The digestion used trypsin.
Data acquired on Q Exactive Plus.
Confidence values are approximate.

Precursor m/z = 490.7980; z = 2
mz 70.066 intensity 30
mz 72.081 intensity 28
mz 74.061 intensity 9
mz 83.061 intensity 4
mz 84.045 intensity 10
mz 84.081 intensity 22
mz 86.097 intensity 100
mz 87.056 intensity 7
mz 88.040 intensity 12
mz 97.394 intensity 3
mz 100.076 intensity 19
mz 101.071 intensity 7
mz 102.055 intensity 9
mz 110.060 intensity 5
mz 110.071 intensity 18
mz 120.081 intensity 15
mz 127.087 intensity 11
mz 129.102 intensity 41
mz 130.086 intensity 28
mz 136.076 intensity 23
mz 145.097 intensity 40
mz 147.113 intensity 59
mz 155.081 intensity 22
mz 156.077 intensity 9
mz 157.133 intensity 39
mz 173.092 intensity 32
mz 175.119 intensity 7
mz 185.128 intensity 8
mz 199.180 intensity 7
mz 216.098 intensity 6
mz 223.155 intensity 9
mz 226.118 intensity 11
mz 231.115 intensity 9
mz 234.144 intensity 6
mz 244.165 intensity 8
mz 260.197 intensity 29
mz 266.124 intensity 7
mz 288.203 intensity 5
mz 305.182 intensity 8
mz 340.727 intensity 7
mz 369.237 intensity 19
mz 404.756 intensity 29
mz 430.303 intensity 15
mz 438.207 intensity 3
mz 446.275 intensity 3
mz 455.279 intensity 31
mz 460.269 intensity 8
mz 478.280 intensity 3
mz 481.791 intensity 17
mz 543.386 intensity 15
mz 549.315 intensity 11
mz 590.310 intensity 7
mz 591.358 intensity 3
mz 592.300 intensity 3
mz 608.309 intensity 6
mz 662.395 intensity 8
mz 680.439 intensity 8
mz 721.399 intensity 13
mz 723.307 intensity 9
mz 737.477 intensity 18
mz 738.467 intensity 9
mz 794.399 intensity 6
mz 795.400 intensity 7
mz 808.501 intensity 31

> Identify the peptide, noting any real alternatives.
ATAGHLGLLK, secure

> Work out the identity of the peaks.
imm(T) 74.061
imm(K-NH3) 84.081
imm(L/I) 86.097
imm(H) 110.071
y1-H2O 129.102
y1-NH3 130.086
a2 145.097
y1 147.113
b2-H2O 155.081
b2 173.092
b3-H2O 226.118
y2 260.197
AGH internal 266.124
y6²⁺ 340.727
y7²⁺ 369.237
y8²⁺ 404.756
y4 430.303
b5 438.207
y9-H2O²⁺ 446.275
y9²⁺ 455.279
precursor-H2O²⁺ 481.791
y5 543.386
b7-H2O 590.310
b7 608.309
y6 680.439
b8 721.399
y8 808.501